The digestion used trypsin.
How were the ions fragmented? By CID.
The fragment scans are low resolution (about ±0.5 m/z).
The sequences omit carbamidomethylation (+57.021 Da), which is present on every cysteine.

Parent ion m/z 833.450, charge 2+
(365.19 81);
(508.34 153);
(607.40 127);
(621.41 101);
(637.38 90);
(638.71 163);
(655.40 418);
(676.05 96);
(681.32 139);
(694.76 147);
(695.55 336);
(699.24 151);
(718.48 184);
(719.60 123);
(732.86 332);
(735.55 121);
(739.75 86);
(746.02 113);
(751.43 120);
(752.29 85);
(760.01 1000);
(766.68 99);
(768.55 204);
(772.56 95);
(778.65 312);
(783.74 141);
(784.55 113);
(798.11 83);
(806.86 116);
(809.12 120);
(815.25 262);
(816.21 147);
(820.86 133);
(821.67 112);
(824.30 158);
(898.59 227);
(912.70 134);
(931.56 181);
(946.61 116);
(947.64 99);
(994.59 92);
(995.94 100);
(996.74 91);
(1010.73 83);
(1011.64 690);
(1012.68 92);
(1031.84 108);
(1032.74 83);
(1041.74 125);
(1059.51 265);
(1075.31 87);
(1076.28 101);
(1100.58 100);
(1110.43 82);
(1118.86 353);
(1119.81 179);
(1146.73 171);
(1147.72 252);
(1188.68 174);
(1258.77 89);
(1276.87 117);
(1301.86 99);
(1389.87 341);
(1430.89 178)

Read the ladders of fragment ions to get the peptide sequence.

The precursor m/z of 833.450 at charge 2+ translates to a neutral mass of 1664.885 Da.

y series from the C-terminal end, starting value H2O + H+ (19.018):
y(n) 655.40: +636.38 = an unassigned stretch
y(n) 768.55: +113.15 = L/I
y(n) 931.56: +163.01 = Y
y(n) 1059.51: +127.95 = K/Q
y(n) 1188.68: +129.17 = E
y(n) 1301.86: +113.18 = L/I
y(n) 1430.89: +129.03 = E
Remainder from the last y ion to MH+: 235.00 = an unassigned stretch

Beginning at a proton (1.007), read the b ions from the N-terminus:
b(n) 365.19: +364.18 = an unassigned stretch
b(n) 607.40: +242.21 = possibly E + L/I, or K/Q + N
b(n) 735.55: +128.15 = K/Q
b(n) 898.59: +163.04 = Y
b(n) 1011.64: +113.05 = L/I
b(n) 1147.72: +136.08 = an unassigned stretch
b(n) 1276.87: +129.15 = E
b(n) 1389.87: +113.00 = L/I
MH+ less water exceeds the last b ion by 258.01, corresponding to a gap consistent with E + E

Reading, N- to C-terminus: <235.00>ELE(K/Q)YL<136.08>EL<258.01> (unresolved stretches are given as masses). L stands for leucine or isoleucine, which have the same mass.

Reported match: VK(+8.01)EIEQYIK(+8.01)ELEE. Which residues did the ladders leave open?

235.00: VK(+8.01), 235.178 by calculation
136.08: K(+8.01), 136.109 by calculation
258.01: EE, 258.085 by calculation
The whole peptide comes to 1664.884 Da, against 1664.885 measured.

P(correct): 0.99
Fragment matches:
760.01,b12++
1011.64,b8
655.40,y5
1389.87,b11
695.55,b11++
1059.51,y8
1147.72,b9
898.59,b7
768.55,y6
718.48,b6-NH3
931.56,y7
1430.89,y11
1188.68,y9
607.40,b5
735.55,b6
751.43,y6-NH3
1276.87,b10
1301.86,y10
1012.68,b8 M+1
994.59,b8-NH3
637.38,y5-H2O
1258.77,b10-H2O
365.19,b3